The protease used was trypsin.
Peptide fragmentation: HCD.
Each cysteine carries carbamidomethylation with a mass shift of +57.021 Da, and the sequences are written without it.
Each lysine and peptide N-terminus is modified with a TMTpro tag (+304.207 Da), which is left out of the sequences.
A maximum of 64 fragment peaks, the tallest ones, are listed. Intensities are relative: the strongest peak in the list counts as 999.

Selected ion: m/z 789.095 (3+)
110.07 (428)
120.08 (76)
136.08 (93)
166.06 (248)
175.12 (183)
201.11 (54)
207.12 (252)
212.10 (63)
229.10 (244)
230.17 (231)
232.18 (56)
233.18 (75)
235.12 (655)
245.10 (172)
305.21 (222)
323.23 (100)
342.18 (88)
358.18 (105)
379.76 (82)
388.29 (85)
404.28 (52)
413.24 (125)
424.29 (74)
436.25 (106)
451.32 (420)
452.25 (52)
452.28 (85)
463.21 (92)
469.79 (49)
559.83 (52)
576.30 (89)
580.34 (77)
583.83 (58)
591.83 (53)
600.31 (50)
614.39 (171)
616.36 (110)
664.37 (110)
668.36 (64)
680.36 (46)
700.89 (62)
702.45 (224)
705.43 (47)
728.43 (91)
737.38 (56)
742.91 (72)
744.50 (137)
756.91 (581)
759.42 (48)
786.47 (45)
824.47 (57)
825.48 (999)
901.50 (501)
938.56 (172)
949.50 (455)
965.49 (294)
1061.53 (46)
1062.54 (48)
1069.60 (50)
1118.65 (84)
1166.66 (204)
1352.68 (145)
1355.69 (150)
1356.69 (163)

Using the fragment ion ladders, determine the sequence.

Precursor neutral mass is 2364.263 Da (m/z 789.095, charge state 3+).

Starting from water plus a proton (19.018), the y series reads from the C-terminus:
y1 451.32: +432.30 = K(+304.21)
y2 614.39: +163.07 = Y
y3 728.43: +114.04 = N
y4 825.48: +97.05 = P
y5 938.56: +113.08 = L/I
y6 1069.60: +131.04 = M
y7 1166.66: +97.06 = P
Taking the last y ion from MH+ leaves 1198.61 = residues not identified by this step

b-ion series, N-terminus onward, starting at 1.007 (a proton):
b1 452.25: +451.24 = M(+15.99) with the terminal +304.21
b3 680.36: +228.11 = tentatively D + L/I, or E + V, or M + P, order unknown
b4 737.38: +57.02 = G
b6 965.49: +228.11 = tentatively D + L/I, or E + V, or M + P, order unknown
b7 1062.54: +97.05 = P

Across the two ladders, b 1062.54 to the complement of y 1166.66: 137.08 = H

Together the steps give M[Oxidation]<gap 228.11>G<gap 228.11>PHPMLPNYK, with each open stretch written as its mass. Mass does not tell L from I, so L stands for either.

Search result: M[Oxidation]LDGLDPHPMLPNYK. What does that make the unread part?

LD weighs 228.111, for the gap of 228.11.
LD weighs 228.111, for the gap of 228.11.
The peptide's calculated mass is 2364.247 Da.

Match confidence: 90%
Fragment ions:
451.32	y1
614.39	y2
728.43	y3
825.48	y4
413.24	y4^2
938.56	y5
469.79	y5^2
1069.60	y6
1166.66	y7
583.83	y7^2
700.89	y9^2
452.25	b1
680.36	b3
737.38	b4
965.49	b6
1062.54	b7
600.31	b8^2
616.36	b3-64
786.47	b5-64
901.50	b6-64
342.18	PML internal
463.21	PHPM internal
576.30	PHPML internal
110.07	H immonium
136.08	Y immonium
305.21	intact tag